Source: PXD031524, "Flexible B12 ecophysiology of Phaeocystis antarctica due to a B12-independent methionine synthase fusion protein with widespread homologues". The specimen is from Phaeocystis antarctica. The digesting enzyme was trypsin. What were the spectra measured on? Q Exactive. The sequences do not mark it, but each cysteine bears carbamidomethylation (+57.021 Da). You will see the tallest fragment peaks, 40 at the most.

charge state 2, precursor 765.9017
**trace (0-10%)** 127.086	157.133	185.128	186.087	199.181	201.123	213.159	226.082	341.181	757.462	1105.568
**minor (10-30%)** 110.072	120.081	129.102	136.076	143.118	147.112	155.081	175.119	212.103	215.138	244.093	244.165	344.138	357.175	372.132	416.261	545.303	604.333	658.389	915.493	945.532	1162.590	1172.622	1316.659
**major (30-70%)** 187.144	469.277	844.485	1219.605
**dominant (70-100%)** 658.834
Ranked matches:
  TLPGGCTSVLELQR 0.99
Modified residues: only the fixed ones | Theoretical neutral mass: 1529.7872 Da | Precursor error: +1.1 ppm | Matched intensity: 61% | Taxon: Phaeocystis antarctica
Peak assignments: internal PG-28 = 127.09, internal PG = 155.08, y1 = 175.12, a2 = 187.14, internal PGG = 212.10, internal VL = 213.16, b2 = 215.14, internal PGGC = 372.13, y3 = 416.26, y4 = 545.30, y5 = 658.39, y12(2+) = 658.83, y6 = 757.46, y7 = 844.49, y8 = 945.53, y9 = 1105.57, y10 = 1162.59, y11 = 1219.61, y12 = 1316.66